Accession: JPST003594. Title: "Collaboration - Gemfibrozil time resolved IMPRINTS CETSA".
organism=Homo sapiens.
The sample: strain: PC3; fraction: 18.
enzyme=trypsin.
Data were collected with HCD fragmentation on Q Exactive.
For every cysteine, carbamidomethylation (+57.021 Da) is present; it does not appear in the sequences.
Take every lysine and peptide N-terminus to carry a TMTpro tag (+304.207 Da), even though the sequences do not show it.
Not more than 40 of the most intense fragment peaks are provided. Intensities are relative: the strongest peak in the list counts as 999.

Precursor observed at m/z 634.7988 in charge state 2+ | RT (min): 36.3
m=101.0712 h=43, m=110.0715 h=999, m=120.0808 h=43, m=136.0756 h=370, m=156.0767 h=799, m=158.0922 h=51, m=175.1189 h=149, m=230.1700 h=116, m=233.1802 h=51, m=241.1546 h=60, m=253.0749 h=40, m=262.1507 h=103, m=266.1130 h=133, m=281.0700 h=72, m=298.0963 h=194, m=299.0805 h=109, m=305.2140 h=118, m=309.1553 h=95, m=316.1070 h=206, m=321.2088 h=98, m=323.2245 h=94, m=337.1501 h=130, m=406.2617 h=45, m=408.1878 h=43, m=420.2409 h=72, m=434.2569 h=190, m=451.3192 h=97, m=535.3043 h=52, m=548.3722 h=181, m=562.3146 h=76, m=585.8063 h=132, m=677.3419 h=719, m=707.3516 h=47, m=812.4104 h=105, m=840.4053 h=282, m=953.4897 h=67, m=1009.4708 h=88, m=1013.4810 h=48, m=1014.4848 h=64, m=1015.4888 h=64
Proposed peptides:
* EQDYLCH: confident, 99%
PTMs: only the fixed ones
Molecular formula: C48[13C]7H82N12[15N]2O18S
Mass error: +0.2 ppm
Matched intensity: 65%
Cleavages seen: 6 of 6
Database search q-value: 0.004
Protein: Synaptobrevin homolog YKT6 (YKT6, O15498)
Residues: 61-67
Species: Homo sapiens
Labelled peaks: 101.0712 (imm Q), 110.0715 (imm H), 136.0756 (imm Y), 156.0767 (y1), 298.0963 (y2-H2O), 305.2140 (cleaved tag), 316.1070 (y2), 406.2617 (a1), 434.2569 (b1), 562.3146 (b2), 677.3419 (b3), 812.4104 (a4), 840.4053 (b4), 953.4897 (b5)